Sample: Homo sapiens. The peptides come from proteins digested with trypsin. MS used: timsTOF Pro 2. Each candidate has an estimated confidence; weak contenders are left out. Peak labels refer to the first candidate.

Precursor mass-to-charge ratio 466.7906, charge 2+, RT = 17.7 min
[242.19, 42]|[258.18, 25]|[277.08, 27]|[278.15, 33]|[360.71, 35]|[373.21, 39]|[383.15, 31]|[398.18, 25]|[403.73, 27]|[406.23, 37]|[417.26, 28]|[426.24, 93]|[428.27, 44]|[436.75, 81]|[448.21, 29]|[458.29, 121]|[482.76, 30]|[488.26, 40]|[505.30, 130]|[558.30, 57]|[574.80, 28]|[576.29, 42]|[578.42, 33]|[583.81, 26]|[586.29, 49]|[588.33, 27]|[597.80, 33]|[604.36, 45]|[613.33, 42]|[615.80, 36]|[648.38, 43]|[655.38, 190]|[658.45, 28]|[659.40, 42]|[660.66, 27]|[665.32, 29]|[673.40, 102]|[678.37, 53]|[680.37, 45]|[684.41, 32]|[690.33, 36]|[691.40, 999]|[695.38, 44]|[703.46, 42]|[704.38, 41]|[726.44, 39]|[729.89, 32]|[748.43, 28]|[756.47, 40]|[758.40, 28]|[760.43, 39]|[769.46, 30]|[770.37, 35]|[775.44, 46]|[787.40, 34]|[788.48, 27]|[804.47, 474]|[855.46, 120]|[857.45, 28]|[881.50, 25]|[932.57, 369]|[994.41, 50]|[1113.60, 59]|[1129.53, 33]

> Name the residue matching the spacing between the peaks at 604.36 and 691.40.
Gap of 87.04 observed, consistent with residue mass 87.03 for serine (S).

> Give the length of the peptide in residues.
Residue count: 9.

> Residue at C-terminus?
Lysine, symbol K.

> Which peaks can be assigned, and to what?
406.23 y4+, 505.30 y5+, 604.36 y6+, 691.40 y7+, 804.47 y8+, 242.19 b2+, 673.40 y7-H2O+, 769.46 b8-NH3+, 458.29 p-NH3++, 373.21 int. SVVS

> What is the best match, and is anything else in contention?
1) KISVVSATK	very strong

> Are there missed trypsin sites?
1 left uncut: after K1.

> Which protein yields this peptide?
Apoptotic chromatin condensation inducer in the nucleus (ACIN1, Q9UKV3), residues 823 to 831.

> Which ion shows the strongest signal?
The identity of the m/z 691.40 peak is y7+: the last 7 residues (SVVSATK), charge 1+.